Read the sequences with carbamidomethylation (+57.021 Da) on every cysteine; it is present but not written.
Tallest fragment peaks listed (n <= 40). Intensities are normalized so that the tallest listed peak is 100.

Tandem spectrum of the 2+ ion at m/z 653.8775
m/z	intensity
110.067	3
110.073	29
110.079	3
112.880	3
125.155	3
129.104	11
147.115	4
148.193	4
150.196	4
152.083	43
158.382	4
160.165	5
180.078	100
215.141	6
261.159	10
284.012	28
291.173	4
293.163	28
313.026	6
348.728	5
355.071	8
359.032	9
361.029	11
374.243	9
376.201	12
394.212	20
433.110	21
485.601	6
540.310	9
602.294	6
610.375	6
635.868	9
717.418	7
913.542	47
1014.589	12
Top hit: [Acetyl]-HLTPVTLELGGK (prob. 0.99)
Mods: acetylation on the N-terminus
Error: +8.6 ppm
Explained intensity: 70%
Bonds covered: 7 of 11
Residues the ladder does not order: P4-V5, T6-E8
Assigned peaks: 147.115 -> y1; 261.159 -> y3; 374.243 -> y4; 717.418 -> y7; 913.542 -> y9; 1014.589 -> y10; 180.078 -> b1; 293.163 -> b2; 394.212 -> b3; 129.104 -> y1-H2O; 376.201 -> b3-H2O; 152.083 -> a1; 215.141 -> internal LT; 540.310 -> internal PVTLE; 110.073 -> Imm-H

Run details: Species: Homo sapiens. The proteins were cleaved with trypsin. The peptide ions were fragmented by HCD.